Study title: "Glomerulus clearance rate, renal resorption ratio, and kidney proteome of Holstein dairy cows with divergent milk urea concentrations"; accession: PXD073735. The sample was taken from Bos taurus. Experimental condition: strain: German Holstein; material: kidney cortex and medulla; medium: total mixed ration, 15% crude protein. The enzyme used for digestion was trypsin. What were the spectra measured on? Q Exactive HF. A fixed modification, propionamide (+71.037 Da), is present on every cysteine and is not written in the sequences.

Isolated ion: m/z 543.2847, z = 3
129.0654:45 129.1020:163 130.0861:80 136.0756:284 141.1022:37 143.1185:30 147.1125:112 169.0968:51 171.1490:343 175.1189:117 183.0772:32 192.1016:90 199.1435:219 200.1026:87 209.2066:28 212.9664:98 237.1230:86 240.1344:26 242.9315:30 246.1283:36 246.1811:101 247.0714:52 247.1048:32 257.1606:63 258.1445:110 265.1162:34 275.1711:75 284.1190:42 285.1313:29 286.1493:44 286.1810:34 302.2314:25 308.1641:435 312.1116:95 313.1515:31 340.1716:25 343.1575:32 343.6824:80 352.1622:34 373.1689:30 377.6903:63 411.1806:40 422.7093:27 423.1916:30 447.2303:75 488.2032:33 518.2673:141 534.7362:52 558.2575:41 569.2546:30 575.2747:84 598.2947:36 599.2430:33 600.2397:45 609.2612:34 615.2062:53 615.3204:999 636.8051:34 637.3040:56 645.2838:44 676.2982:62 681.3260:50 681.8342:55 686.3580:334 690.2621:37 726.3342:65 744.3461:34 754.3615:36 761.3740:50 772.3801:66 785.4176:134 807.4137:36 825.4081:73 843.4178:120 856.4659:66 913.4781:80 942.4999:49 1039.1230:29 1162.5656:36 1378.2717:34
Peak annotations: [(175.1189, "y1"), (447.2303, "y4"), (518.2673, "y5"), (615.3204, "y6"), (308.1641, "y6 2+"), (686.3580, "y7"), (343.6824, "y7 2+"), (785.4176, "y8"), (856.4659, "y9"), (913.4781, "y10"), (199.1435, "b2"), (772.3801, "b9"), (843.4178, "b10"), (942.4999, "b11"), (598.2947, "y6-NH3"), (825.4081, "b10-H2O"), (171.1490, "a2"), (129.0654, "int GA"), (141.1022, "int AP-CO"), (169.0968, "int AP"), (240.1344, "int APA")]
Suggested sequence: VVSSGPSTGAVAPANSAR
Reliability: confident
Also possible: -
Mass error: -0.2 ppm; From protein: PDZ and LIM domain 5 (PDLIM5, G3MY19); Residues: 404-421; Organism: Bos taurus; Residues the ladder does not order: S3-T8, N15-A17